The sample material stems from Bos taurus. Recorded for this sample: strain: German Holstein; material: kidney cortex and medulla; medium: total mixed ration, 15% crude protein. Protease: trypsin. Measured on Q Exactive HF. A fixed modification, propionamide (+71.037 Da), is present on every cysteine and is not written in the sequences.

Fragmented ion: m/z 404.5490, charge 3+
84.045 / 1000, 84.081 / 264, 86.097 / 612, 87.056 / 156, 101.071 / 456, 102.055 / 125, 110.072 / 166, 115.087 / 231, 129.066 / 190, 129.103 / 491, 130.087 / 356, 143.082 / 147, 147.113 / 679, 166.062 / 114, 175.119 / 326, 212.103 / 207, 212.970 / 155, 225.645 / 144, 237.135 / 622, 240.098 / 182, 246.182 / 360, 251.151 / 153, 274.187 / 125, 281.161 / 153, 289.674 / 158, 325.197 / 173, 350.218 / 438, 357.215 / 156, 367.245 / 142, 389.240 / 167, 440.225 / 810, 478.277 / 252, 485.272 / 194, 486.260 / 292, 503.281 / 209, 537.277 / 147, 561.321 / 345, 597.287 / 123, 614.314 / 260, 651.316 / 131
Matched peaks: 84.045: imm E-H2O, 440.225: b4, 147.113: y1, 237.135: b2-NH3, 86.097: imm L/I, 129.103: y1-H2O, 130.087: y1-NH3, 561.321: y5, 84.081: imm K-NH3, 212.103: b4-NH3^2, 325.197: b3, 389.240: y3, 87.056: imm N, 281.161: y5^2, 537.277: b5, 651.316: b6, 102.055: imm E
Peptide: RPADPNATLEK (0.99)
Elemental formula: C51H86N16O18
Intensity explained: 56%
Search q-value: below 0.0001
From protein: Ceramide synthase 4 (CERS4, Q5E9R6)
Protein's organism: Bos taurus
Measured neutral mass: 1210.625 Da